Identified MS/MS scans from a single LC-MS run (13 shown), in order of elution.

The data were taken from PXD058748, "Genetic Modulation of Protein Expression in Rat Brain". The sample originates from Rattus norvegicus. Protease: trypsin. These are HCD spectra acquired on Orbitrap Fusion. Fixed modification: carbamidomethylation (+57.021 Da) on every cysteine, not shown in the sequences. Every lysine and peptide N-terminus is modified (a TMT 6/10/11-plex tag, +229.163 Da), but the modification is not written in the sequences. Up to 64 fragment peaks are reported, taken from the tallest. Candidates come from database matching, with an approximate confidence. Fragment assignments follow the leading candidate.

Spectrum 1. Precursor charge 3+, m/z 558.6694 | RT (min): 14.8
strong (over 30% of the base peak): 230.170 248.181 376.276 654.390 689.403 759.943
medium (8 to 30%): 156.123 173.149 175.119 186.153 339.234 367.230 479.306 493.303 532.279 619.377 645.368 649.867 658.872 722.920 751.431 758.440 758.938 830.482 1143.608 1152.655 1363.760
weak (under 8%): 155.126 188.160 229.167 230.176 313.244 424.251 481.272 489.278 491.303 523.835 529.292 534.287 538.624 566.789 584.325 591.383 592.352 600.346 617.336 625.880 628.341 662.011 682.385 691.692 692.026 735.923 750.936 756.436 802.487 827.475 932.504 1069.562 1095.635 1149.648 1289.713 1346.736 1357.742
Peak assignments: {"whole tag": 230.170, "a1": 339.234, "b1": 367.230, "y1": 376.276, "b2": 424.251, "b3": 481.272, "y2": 491.303, "b5++": 493.303, "y5++": 523.835, "y3": 592.352, "a4": 600.346, "int. GGFK": 619.377, "y7++": 625.880, "b4": 628.341, "b8++": 649.867, "y8++": 654.390, "y4": 689.403}
Candidate: HGGFKPTDK
Probability: 0.99
Alternatives: -

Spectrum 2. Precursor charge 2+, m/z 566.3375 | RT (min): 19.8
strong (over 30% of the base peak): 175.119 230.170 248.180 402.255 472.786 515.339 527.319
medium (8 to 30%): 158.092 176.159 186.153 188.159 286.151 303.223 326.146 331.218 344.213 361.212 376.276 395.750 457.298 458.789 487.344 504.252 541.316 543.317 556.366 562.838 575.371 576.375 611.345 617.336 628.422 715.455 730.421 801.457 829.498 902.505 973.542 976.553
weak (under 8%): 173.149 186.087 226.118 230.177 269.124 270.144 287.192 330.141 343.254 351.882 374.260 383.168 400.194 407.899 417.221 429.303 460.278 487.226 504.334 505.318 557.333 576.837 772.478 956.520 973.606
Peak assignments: {"y1-NH3": 158.092, "y1": 175.119, "whole tag": 230.170, "y2-NH3": 286.151, "a1": 303.223, "int. SGGQ": 330.141, "b1": 331.218, "a2": 374.260, "y4-NH3": 400.194, "b2": 402.255, "y4": 417.221, "y5-NH3": 487.226, "a3": 487.344, "y5": 504.252, "b3": 515.339, "precursor-H2O++": 557.333, "y6": 617.336, "b4": 628.422, "b5": 715.455, "y7": 730.421, "b6": 772.478, "y8": 801.457, "b7": 829.498}
Candidate: TALLSGGQR
Probability: 0.99
Alternatives: -

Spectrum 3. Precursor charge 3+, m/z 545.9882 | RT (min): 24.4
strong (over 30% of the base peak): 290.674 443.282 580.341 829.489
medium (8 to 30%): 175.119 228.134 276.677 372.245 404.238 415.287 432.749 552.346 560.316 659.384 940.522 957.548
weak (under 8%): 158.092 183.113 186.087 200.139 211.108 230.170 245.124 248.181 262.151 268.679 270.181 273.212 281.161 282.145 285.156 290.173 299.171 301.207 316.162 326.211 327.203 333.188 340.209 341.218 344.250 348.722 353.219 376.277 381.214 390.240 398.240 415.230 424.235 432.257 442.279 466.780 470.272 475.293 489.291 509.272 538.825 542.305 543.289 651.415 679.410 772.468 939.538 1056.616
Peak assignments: {"y1-NH3": 158.092, "y1": 175.119, "int. QG": 186.087, "int. VQ-CO": 200.139, "int. VQ": 228.134, "whole tag": 230.170, "y2-NH3": 245.124, "y2": 262.151, "int. GLV": 270.181, "a1": 273.212, "int. VQG": 285.156, "b4++": 290.674, "int. QGL": 299.171, "b1": 301.207, "y3-NH3": 316.162, "int. VQV": 327.203, "y3": 333.188, "b5++": 340.209, "int. LVQ": 341.218, "a2": 344.250, "b2": 372.245, "int. VQGL": 398.240, "b6++": 404.238, "y4-NH3": 415.230, "a3": 415.287, "b7-NH3++": 424.235, "y4": 432.257, "b7++": 432.749, "b3": 443.282, "y9-H2O++": 470.272, "b8++": 489.291, "b9++": 538.825, "y5-H2O": 542.305, "y5-NH3": 543.289, "a4": 552.346, "y5": 560.316, "b4": 580.341, "a5": 651.415, "y6": 659.384, "b5": 679.410, "y7": 772.468, "y8": 829.489, "y9-H2O": 939.538, "y9-NH3": 940.522, "y9": 957.548, "y10": 1056.616}
Candidate: AAAHVQGLVQVASR
Probability: 0.99
Alternatives: -

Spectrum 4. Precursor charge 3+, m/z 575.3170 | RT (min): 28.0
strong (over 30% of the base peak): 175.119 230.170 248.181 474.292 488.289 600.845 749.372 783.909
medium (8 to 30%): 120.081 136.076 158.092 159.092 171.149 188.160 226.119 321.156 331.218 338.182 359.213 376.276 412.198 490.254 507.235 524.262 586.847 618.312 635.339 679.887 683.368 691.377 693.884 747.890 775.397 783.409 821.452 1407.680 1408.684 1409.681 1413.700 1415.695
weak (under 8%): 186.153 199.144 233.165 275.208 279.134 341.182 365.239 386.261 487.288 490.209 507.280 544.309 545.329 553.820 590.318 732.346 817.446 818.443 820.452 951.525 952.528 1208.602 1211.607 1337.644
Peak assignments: {"Imm-Y": 136.076, "y1-NH3": 158.092, "Imm-W": 159.092, "y1": 175.119, "int. PQ": 226.119, "whole tag": 230.170, "y2-NH3": 321.156, "a1": 331.218, "y2": 338.182, "b1": 359.213, "int. PQW": 412.198, "b4++": 488.289, "b2": 490.254, "y3-NH3": 507.235, "y3": 524.262, "y6++": 553.820, "a3": 590.318, "b6++": 600.845, "b3": 618.312, "y8++": 683.368, "b7++": 693.884, "y5-NH3": 732.346, "y5": 749.372}
Candidate: EMQKPQWYR
Probability: 0.99
Alternatives: -

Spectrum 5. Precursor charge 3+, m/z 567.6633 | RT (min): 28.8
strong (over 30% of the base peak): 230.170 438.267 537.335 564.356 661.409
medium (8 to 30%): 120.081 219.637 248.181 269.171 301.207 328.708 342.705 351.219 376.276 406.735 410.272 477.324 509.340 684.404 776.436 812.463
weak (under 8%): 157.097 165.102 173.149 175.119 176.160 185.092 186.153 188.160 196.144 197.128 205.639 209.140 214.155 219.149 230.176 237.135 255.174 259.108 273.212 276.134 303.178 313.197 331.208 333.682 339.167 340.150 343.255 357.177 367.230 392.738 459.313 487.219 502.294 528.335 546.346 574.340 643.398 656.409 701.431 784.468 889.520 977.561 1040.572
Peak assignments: {"Imm-F": 120.081, "int. PS-CO": 157.097, "int. PS": 185.092, "int. HV-CO": 209.140, "b2++": 219.637, "whole tag": 230.170, "int. HV": 237.135, "b3++": 269.171, "a1": 273.212, "int. FQ": 276.134, "b1": 301.207, "y4++": 331.208, "b4++": 342.705, "int. QID": 357.177, "y1": 376.276, "b5++": 406.735, "a2": 410.272, "b2": 438.267, "y2-H2O": 459.313, "y2": 477.324, "a3": 509.340, "b3": 537.335, "y3-H2O": 546.346, "y3": 564.356, "y4-H2O": 643.398, "a4": 656.409, "y4": 661.409, "b4": 684.404, "y5": 776.436, "a5": 784.468, "b5": 812.463, "y6": 889.520, "b7": 1040.572}
Candidate: AHVFQIDPSTK
Probability: 0.99
Alternatives: -

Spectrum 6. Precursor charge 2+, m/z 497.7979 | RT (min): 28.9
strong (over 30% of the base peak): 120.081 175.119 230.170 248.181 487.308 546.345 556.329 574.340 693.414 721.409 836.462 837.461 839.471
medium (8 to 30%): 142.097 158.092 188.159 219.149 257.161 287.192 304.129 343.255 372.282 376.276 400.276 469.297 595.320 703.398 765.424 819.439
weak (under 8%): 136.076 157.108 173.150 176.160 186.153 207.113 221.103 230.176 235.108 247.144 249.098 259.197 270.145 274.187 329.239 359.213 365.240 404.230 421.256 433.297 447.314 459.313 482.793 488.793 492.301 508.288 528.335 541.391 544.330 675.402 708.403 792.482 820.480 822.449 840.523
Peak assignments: {"Imm-F": 120.081, "y1-H2O": 157.108, "y1-NH3": 158.092, "y1": 175.119, "int. SF-CO": 207.113, "int. FV-CO": 219.149, "whole tag": 230.170, "int. SF": 235.108, "int. FV": 247.144, "y2-NH3": 257.161, "a1": 259.197, "y2": 274.187, "b1": 287.192, "a2": 372.282, "b2": 400.276, "y3-NH3": 404.230, "y3": 421.256, "a3": 459.313, "b3-H2O": 469.297, "b3": 487.308, "precursor-H2O++": 488.793, "y4": 508.288, "a4": 546.345, "b4-H2O": 556.329, "b4": 574.340, "y5": 595.320, "a5": 693.414, "b5-H2O": 703.398, "y6": 708.403, "b5": 721.409, "a6": 792.482, "b6": 820.480}
Candidate: GLSSFVR
Probability: 0.99
Alternatives: -

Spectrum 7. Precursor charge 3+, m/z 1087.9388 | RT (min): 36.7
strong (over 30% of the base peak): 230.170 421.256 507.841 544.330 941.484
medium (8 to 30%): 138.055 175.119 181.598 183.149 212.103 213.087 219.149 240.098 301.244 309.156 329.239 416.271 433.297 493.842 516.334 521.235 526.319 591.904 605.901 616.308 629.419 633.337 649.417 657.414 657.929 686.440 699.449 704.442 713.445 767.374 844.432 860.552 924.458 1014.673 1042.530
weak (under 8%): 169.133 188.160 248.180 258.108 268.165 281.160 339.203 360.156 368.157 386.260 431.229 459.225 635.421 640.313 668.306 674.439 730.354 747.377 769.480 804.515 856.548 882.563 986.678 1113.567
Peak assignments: {"y1": 175.119, "int. PN": 212.103, "int. PD": 213.087, "whole tag": 230.170, "int. EQ-H2O": 240.098, "int. EQ": 258.108, "int. PIG": 268.165, "a1": 301.244, "int. PPN": 309.156, "b1": 329.239, "int. QPI": 339.203, "int. PDF": 360.156, "b2": 416.271, "y3": 421.256, "int. PDFV": 459.225, "b5++": 507.841, "a3": 516.334, "int. PPNPD": 521.235, "b3-H2O": 526.319, "b3": 544.330, "b7++": 605.901, "y5-NH3": 616.308, "a4": 629.419, "y5": 633.337, "b8++": 649.417, "b4": 657.414, "int. PPNPDF": 668.306, "int. SQIK": 686.440, "b9-H2O++": 704.442, "b9++": 713.445, "y6-NH3": 730.354, "y6": 747.377, "y7": 844.432, "y8-NH3": 924.458, "y8": 941.484, "a5": 986.678, "b5": 1014.673, "y9": 1042.530, "y10": 1113.567}
Candidate: VSQIKPVSQPIGAEQQATPPNPDFVR
Probability: 0.99
Alternatives: -

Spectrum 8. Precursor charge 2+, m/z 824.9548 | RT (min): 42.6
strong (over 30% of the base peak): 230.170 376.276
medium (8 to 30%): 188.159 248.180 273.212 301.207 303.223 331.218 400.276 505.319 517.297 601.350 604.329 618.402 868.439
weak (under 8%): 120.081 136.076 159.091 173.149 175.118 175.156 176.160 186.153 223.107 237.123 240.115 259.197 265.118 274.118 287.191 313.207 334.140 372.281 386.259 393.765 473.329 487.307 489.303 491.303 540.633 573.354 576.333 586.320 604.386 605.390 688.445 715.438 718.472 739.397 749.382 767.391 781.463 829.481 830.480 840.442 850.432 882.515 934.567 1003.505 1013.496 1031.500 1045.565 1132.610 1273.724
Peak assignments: {"Imm-Y": 136.076, "Imm-W": 159.091, "whole tag": 230.170, "a1": 303.223, "b1": 331.218, "y1": 376.276, "y2-H2O": 487.307, "a2": 489.303, "y2": 505.319, "b2": 517.297, "a3": 576.333, "b3-H2O": 586.320, "b3": 604.329, "y3": 618.402, "a4": 739.397, "b4-H2O": 749.382, "b4": 767.391, "y4": 781.463, "a5": 840.442, "b5-H2O": 850.432, "b5": 868.439, "y5": 882.515, "a6": 1003.505, "b6-H2O": 1013.496, "b6": 1031.500, "y7": 1132.610}
Candidate: TWSYTYLEK
Probability: 0.99
Alternatives: -

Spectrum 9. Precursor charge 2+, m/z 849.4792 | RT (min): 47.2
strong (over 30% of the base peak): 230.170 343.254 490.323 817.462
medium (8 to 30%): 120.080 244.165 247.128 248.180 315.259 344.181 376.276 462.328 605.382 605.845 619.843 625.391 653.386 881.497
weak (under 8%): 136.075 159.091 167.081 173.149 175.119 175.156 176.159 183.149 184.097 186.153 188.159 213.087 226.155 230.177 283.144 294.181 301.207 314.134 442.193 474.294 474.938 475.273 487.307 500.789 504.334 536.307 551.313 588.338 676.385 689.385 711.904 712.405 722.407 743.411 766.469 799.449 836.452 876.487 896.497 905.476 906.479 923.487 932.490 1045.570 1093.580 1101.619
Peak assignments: {"Imm-F": 120.080, "Imm-Y": 136.075, "int. DP": 213.087, "whole tag": 230.170, "int. PDT": 314.134, "a1": 315.259, "b1": 343.254, "y1": 376.276, "int. PDTQ": 442.193, "a2": 462.328, "y2-NH3": 487.307, "b2": 490.323, "y2": 504.334, "y3": 605.382, "a3": 625.391, "b3": 653.386, "b4": 766.469, "y5-H2O": 799.449, "y5": 817.462, "b5": 881.497, "y6": 932.490, "y7": 1045.570, "b7": 1093.580}
Candidate: LFYLDPDTQK
Probability: 0.99
Alternatives: -

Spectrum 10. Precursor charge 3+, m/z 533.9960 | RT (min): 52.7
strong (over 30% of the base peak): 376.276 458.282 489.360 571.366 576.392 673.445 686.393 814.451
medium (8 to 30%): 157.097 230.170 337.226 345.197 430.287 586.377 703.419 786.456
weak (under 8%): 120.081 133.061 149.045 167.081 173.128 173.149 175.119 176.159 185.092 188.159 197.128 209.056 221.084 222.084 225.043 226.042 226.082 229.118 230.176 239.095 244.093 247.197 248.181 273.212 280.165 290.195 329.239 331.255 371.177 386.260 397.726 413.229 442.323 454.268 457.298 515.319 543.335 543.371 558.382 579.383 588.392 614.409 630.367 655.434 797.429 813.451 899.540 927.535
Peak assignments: {"int. PS-CO": 157.097, "int. PS-H2O": 167.081, "int. PS": 185.092, "int. LD": 229.118, "whole tag": 230.170, "int. DQ": 244.093, "y4++": 337.226, "b1": 345.197, "y1": 376.276, "a2": 430.287, "b2": 458.282, "y2": 489.360, "a3": 543.371, "y3-H2O": 558.382, "b3": 571.366, "y3": 576.392, "y4-H2O": 655.434, "y4": 673.445, "b4": 686.393, "a5": 786.456, "b5-NH3": 797.429, "b5": 814.451, "a6": 899.540, "b6": 927.535}
Candidate: DLLDQLPSLK
Probability: 0.99
Alternatives: -

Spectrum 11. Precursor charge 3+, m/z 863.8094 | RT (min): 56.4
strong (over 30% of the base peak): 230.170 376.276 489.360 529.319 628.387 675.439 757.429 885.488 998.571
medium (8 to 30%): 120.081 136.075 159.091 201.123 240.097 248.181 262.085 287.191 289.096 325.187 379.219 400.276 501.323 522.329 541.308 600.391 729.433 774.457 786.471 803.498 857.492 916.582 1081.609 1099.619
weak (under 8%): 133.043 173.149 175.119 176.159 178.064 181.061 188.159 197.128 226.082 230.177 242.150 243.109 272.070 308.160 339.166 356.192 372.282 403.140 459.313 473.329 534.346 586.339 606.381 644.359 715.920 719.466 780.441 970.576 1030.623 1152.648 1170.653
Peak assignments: {"Imm-C(cam)": 133.043, "Imm-W": 159.091, "whole tag": 230.170, "int. QL": 242.150, "int. QN": 243.109, "int. TC": 262.085, "b1": 287.191, "int. CQ": 289.096, "int. QNL": 356.192, "a2": 372.282, "y1": 376.276, "b2": 400.276, "int. CQN": 403.140, "y2": 489.360, "a3": 501.323, "b3": 529.319, "a4": 600.391, "b4": 628.387, "y3": 675.439, "a5": 729.433, "b5": 757.429, "y4-NH3": 786.471, "y4": 803.498, "a6": 857.492, "b6": 885.488, "y5": 916.582, "a7": 970.576, "b7": 998.571, "y6": 1030.623, "b8-H2O": 1081.609, "b8": 1099.619, "b9-H2O": 1152.648, "b9": 1170.653}
Candidate: GLEVEQLTATCQNLQWLK
Probability: 0.99
Alternatives: -

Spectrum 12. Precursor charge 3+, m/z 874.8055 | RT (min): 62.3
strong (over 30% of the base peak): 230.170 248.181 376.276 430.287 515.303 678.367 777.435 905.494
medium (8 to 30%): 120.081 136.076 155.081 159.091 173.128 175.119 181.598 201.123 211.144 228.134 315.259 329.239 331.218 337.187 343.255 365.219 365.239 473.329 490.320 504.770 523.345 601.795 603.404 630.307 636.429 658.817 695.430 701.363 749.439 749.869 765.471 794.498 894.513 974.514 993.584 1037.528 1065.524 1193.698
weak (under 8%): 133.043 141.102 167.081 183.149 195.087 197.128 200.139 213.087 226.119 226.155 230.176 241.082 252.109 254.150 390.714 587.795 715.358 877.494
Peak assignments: {"Imm-F": 120.081, "Imm-C(cam)": 133.043, "Imm-Y": 136.076, "int. IS-CO": 173.128, "int. HG": 195.087, "int. VQ-CO": 200.139, "int. IS": 201.123, "int. VQ": 228.134, "whole tag": 230.170, "int. HGG": 252.109, "a1": 315.259, "b1": 343.255, "y1": 376.276, "b3": 515.303, "y2": 523.345, "b8++": 601.795, "b9++": 630.307, "y3": 636.429, "b10++": 658.817, "b4": 678.367, "b11++": 715.358, "a5": 749.439, "b12-H2O++": 749.869, "y4": 765.471, "b5": 777.435, "y5-NH3": 877.494, "y5": 894.513, "b6": 905.494, "y6": 993.584, "a7": 1037.528, "b7": 1065.524, "y8": 1193.698}
Candidate: IGDYVQCHGGISLVEELFK
Probability: 0.99
Alternatives: -

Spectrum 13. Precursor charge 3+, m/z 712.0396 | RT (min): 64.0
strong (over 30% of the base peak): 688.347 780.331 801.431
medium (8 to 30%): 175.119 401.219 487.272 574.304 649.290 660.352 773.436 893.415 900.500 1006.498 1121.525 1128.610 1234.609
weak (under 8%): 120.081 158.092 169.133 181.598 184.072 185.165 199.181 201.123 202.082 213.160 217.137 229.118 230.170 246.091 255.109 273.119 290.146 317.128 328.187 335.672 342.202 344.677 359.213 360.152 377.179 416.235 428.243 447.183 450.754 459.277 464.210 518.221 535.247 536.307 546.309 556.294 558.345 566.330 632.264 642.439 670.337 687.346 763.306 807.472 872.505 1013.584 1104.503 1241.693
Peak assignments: {"y1-NH3": 158.092, "y1": 175.119, "int. SN-H2O": 184.072, "int. LV-CO": 185.165, "int. ID-CO": 201.123, "int. SN": 202.082, "int. LV": 213.160, "int. ID": 229.118, "whole tag": 230.170, "int. MN": 246.091, "y2-NH3": 273.119, "y2": 290.146, "int. MNA": 317.128, "int. VID": 328.187, "int. IDL": 342.202, "b1": 359.213, "y3-NH3": 360.152, "y3": 377.179, "b2": 416.235, "y4-NH3": 447.183, "a3": 459.277, "y4": 464.210, "b3": 487.272, "y5-NH3": 518.221, "y5": 535.247, "a4": 546.309, "b4-H2O": 556.294, "b4": 574.304, "y6-NH3": 632.264, "y6": 649.290, "a5": 660.352, "b5-H2O": 670.337, "b5": 688.347, "y7-NH3": 763.306, "a6": 773.436, "y7": 780.331, "b6": 801.431, "a7": 872.505, "y8": 893.415, "b7": 900.500, "y9": 1006.498, "b8": 1013.584, "y10-NH3": 1104.503, "y10": 1121.525, "b9": 1128.610, "y11": 1234.609, "b10": 1241.693}
Candidate: EGASNLVIDLIMNASSDR
Probability: 0.99
Alternatives: -